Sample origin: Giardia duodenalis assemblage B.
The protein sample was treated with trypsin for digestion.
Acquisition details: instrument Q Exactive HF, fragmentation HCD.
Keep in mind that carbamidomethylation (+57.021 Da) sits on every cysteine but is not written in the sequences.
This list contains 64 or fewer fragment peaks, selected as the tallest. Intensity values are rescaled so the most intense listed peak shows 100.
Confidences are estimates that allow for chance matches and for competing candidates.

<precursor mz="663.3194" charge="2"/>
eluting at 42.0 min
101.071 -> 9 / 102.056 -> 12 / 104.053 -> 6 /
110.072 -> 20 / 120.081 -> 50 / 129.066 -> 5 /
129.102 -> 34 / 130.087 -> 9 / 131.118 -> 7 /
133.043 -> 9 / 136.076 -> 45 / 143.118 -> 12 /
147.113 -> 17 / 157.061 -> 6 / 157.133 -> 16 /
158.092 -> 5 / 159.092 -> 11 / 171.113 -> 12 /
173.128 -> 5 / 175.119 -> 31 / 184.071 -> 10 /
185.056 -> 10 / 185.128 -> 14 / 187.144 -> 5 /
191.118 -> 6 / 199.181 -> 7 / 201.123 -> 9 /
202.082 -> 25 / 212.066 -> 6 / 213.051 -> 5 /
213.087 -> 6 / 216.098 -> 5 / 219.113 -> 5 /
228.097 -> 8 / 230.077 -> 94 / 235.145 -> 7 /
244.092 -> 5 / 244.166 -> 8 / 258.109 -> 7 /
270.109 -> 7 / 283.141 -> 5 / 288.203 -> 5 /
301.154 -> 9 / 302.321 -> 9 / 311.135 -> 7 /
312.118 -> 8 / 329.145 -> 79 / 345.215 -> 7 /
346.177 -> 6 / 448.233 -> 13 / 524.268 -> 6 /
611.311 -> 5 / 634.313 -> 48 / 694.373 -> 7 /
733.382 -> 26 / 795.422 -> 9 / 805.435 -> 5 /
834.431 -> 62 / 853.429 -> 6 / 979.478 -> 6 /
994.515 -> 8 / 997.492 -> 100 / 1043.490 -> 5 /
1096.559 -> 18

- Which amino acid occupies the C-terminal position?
  R, that is, arginine.

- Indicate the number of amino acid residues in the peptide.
  10 residues long.

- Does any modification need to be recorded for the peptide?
  No, nothing to report.

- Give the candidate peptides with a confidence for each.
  {"NDVYTVWCLR": 0.99}

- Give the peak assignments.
  imm(C(cam))	133.043
imm(Y)	136.076
y(1)-NH3	158.092
imm(W)	159.092
int TV-CO	173.128
y(1)	175.119
int TV	201.123
a(2)	202.082
b(2)-H2O	212.066
b(2)-NH3	213.051
b(2)	230.077
y(2)	288.203
a(3)	301.154
b(3)-H2O	311.135
b(3)-NH3	312.118
b(3)	329.145
y(3)	448.233
y(4)	634.313
y(5)	733.382
y(6)	834.431
y(7)-H2O	979.478
y(7)	997.492
y(8)	1096.559

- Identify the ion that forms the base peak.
  m/z 997.492 is due to y(7), that is, the last 7 residues (YTVWCLR), charge 1+.

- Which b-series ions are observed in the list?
  b2 and b3.

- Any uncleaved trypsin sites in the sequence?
  None were missed.